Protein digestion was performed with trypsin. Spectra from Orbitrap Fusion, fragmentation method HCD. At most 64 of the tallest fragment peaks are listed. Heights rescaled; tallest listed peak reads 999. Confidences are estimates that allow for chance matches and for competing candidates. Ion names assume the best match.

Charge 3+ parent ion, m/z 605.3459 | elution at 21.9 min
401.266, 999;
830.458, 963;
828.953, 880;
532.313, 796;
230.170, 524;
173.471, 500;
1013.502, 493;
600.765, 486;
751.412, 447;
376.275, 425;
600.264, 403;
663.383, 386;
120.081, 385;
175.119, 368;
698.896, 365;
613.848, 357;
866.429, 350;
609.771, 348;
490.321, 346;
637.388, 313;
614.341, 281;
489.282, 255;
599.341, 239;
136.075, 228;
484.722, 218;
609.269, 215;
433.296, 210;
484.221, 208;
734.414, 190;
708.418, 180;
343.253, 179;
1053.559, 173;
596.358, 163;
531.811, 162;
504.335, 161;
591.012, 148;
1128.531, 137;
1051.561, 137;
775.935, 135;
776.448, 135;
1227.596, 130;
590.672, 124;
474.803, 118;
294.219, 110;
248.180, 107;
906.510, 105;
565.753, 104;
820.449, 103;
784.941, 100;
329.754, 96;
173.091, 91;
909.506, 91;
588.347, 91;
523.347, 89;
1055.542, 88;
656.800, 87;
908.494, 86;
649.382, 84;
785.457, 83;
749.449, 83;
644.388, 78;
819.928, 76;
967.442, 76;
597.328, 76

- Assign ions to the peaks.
  175.119 y(1) +R, 489.282 y(5), 588.347 y(6) +V, 751.412 y(7) +Y, 866.429 y(8) +D, 1013.502 y(9) +F, 1128.531 y(10) +D, 1227.596 y(11) +V, 294.219 b(1)++ +(tmt)-K(tmt), 401.266 b(3)++ +VD, 474.803 b(4)++ +F, 532.313 b(5)++ +D, 613.848 b(6)++ +Y, 663.383 b(7)++ +V, 698.896 b(8)++ +A, 734.414 b(9)++ +A, 784.941 b(10)++ +T, 820.449 b(11)++ +A, 775.935 b(10)-H2O++, 599.341 parent-H2O+++, 173.091 int AT, 120.081 imm. F, 136.075 imm. Y, 230.170 tag ion

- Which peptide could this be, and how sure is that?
  (tmt)-K(tmt)VDFDYVAATAR
Conf.: confident